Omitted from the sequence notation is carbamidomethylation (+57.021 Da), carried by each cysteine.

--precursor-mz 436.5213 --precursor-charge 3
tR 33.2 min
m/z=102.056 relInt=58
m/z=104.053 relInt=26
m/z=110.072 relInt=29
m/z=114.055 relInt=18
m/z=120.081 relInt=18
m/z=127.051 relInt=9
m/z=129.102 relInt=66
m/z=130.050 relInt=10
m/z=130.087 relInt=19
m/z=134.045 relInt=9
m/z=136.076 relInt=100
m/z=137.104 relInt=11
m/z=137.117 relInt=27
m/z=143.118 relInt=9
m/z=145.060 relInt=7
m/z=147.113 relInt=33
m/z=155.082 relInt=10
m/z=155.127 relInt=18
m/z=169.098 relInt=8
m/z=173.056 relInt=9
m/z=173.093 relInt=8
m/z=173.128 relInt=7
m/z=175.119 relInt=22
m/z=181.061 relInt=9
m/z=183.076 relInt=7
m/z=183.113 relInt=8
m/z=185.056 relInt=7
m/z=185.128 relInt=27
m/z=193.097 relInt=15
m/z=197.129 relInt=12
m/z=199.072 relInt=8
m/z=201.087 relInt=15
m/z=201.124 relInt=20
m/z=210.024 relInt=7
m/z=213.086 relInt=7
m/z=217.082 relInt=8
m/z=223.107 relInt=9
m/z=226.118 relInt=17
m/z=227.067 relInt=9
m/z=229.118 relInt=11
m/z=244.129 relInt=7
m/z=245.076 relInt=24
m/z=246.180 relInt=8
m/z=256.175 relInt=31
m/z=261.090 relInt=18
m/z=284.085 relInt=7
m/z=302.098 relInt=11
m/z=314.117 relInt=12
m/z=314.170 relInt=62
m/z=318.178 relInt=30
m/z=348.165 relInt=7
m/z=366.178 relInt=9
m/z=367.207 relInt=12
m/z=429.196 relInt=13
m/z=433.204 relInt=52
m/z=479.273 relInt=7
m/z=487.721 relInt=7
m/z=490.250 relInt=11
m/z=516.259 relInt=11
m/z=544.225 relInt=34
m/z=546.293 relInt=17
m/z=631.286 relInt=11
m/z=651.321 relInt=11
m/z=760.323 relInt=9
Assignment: EAMEDGEIDGNK - 90%
Modifications: none
Monoisotopic mass: 1306.5347 Da
Intensity explained: 31%
Bonds covered: 5 of 11
Protein match: Nucleolin (NCL, P19338)
Location: 628-639
Peak identities: {"y1": 147.113, "y3": 318.178, "y4": 433.204, "y5": 546.293, "b2": 201.087, "y1-H2O": 129.102, "y1-NH3": 130.087, "y2-NH3": 244.129, "b2-H2O": 183.076, "b3-H2O": 314.117, "a1": 102.056, "a2": 173.093, "internal EDG": 302.098, "immonium M": 104.053}

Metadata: Species of origin: Homo sapiens. Sample details: material: breast tumour tissue (FFPE) spiked with super-SILAC mix. Proteins were proteolysed with trypsin. Peptide fragmentation: HCD.